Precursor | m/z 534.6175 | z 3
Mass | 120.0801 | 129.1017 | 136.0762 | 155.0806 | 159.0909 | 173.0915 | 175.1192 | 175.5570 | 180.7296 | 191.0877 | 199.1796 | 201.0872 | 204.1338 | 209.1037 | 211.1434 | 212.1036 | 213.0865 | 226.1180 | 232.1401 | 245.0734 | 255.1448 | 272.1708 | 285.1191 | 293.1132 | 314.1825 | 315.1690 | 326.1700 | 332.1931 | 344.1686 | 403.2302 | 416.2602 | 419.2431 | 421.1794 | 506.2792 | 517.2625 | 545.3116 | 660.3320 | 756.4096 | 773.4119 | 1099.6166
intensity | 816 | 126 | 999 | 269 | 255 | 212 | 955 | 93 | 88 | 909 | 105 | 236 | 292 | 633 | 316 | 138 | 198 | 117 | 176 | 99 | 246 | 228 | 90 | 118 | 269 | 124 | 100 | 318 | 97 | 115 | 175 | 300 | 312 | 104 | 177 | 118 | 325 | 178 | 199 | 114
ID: AETLAETLLDEIAGR
P(correct): 99%
Other contenders: none
Modifications: none; Formula: C68H116N18O26; Monoisotopic mass: 1600.8308 Da; Backbone bonds with an ion: 7 of 14; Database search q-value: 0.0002; Protein match: Cytochrome P450 107B1 (SRIMR7_04880, A0ABY3YU48); Location: 122-136; Neutral mass: 1600.831 Da
Annotated peaks: a2 at 173.0915, y1 at 175.1192, b2 at 201.0872, y2 at 232.1401, y4 at 416.2602, y5 at 545.3116, y6 at 660.3320, y7 at 773.4119

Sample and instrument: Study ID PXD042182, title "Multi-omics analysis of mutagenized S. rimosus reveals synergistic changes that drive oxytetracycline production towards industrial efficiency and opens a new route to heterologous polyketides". The sample material stems from Streptomyces rimosus subsp. rimosus. The sample: material: cells. Protein digestion was performed with trypsin. What were the spectra measured on? Q Exactive HF. Fragment peaks have been charge-reduced to 1+ wherever their charge could be determined.